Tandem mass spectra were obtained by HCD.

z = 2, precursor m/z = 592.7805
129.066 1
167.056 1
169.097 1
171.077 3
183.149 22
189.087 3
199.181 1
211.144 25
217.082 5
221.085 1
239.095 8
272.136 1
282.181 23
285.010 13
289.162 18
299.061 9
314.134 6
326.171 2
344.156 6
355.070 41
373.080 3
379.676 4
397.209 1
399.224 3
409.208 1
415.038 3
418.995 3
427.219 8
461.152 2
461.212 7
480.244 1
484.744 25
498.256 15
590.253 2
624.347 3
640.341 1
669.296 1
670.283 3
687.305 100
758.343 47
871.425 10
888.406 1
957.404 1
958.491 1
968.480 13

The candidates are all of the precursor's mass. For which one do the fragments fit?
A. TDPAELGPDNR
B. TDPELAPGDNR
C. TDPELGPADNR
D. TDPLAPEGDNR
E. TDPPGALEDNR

Choice D (TDPLAPEGDNR).

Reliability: 0.99
Annotation: 169.10 int(AP) | 183.15 int(PL-CO) | 189.09 a2 | 211.14 int(PL) | 217.08 b2 | 272.14 y2-NH3 | 282.18 int(PLA) | 289.16 y2 | 314.13 b3 | 326.17 int(DPL) | 344.16 y6++ | 379.68 y7++ | 397.21 int(DPLA) | 399.22 a4 | 409.21 b4-H2O | 427.22 b4 | 461.21 y4 | 480.24 b5-H2O | 484.74 y9++ | 498.26 b5 | 590.25 y5 | 669.30 y6-H2O | 670.28 y6-NH3 | 687.31 y6 | 758.34 y7 | 871.43 y8 | 968.48 y9